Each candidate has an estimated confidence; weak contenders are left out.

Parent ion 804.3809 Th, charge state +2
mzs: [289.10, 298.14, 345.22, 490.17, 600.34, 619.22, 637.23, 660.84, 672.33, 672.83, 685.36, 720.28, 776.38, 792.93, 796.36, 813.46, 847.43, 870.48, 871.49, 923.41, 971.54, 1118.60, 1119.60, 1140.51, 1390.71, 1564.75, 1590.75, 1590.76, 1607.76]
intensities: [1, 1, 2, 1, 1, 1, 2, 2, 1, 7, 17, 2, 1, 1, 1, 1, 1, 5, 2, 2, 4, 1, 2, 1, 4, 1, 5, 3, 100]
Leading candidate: GC[Carbamidomethyl]ANSFTGKPGADAVR 0.99
Modified residues: carbamidomethylation on C2 | Monoisotopic mass: 1606.7522 Da | Precursor error: -3.1 ppm | Bond coverage: 8 of 15 | From protein: Arginine biosynthesis bifunctional protein ArgJ (argJ, Q9A3Y4) | Species: Caulobacter vibrioides | Observed mass: 1606.747 Da
Identified fragments:
289.10: b3
345.22: y3
490.17: b5
619.22: b6-H2O
637.23: b6
685.36: y7
720.28: b7-H2O
813.46: y8
870.48: y9
923.41: b9
971.54: y10
1118.60: y11
1390.71: y14
1607.76: prec

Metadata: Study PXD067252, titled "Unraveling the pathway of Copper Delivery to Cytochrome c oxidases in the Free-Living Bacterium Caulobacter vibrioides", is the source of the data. The biological material was derived from Caulobacter vibrioides NA1000. Sample details: strain: NA1000; material: whole cells. Digestion of the proteins employed trypsin. The peptides were measured on timsTOF Pro.